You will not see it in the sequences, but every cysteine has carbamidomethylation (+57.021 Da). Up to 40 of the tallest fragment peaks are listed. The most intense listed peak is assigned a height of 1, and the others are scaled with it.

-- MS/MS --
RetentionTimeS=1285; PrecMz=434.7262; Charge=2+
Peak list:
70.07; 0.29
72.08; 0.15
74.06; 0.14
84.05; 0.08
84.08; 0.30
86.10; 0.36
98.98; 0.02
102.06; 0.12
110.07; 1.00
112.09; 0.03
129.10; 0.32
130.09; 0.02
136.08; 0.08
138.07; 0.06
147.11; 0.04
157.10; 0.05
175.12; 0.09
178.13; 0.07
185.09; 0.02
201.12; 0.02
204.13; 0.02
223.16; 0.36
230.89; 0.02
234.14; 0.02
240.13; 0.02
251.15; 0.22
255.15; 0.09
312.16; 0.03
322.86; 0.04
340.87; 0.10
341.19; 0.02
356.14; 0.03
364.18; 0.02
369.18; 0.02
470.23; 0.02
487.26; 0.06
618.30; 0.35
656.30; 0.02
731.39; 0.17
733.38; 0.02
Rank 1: HLMTGGPR
Confidence in the match: confident, 98%
Alternatives: none
Monoisotopic mass: 867.4385 Da
Precursor error: -0.8 ppm
Residues the ladder does not order: T4-P7
Peak annotations:
P immonium	70.07
T immonium	74.06
L/I immonium	86.10
H immonium	110.07
R-NH3 immonium	112.09
y_1	175.12
a_2	223.16
b_2	251.15
y_2-NH3	255.15
y_3-NH3	312.16
b_3-H2O	364.18
y_5-NH3	470.23
y_5	487.26
y_6	618.30
y_7	731.39

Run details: Sample from Arabidopsis thaliana. Sample details: strain: Col-0; material: roots; treatment: naphthyl acetic acid; dose: 5 µM; time: 3 days after treatment (17 days growth); medium: 0.3x Murashige and Skoog, 1% sucrose, liquid; extract: anti-GFP co-immunoprecipitation of crosslinked microsomes. Proteolytic enzyme: trypsin. Spectrometer: Q Exactive.